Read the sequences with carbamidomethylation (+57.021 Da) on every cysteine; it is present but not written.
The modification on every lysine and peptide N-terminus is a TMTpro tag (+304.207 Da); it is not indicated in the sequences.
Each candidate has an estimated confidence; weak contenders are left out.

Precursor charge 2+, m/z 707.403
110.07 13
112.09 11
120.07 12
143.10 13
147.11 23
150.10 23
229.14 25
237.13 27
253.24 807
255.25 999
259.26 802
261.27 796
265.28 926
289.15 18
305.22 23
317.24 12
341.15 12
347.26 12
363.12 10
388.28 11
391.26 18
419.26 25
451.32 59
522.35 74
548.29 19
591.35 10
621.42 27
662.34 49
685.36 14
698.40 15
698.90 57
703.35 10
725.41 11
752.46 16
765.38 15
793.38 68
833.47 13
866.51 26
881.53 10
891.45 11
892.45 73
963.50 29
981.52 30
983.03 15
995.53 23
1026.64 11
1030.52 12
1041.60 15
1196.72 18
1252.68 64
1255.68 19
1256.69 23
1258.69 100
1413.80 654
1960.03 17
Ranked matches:
* NENMVAK (confidence 0.85)
PTMs: only the fixed ones | Molecular formula: C48[13C]14H106N12[15N]4O18S | Matched intensity: 20% | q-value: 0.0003 | Stretches of unproven order: none
Fragment annotation:
a1: 391.26
b1: 419.26
y1: 451.32
y2: 522.35
b2: 548.29
y3: 621.42
b3: 662.34
prec-H2O^2+: 698.40
prec-NH3^2+: 698.90
y4: 752.46
a4: 765.38
b4: 793.38
y5: 866.51
b5: 892.45
b6: 963.50
y6: 995.53
prec: 1413.80

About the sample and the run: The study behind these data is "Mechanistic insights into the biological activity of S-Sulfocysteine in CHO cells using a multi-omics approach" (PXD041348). Species of origin: Cricetulus griseus. Sample details: run type: fraction series; strain: CHO-K1 GS; material: cells; extract: tryptic peptides, high pH reversed-phase fraction; fraction: fraction 2. Digestion protease: trypsin. MS used: timsTOF Pro.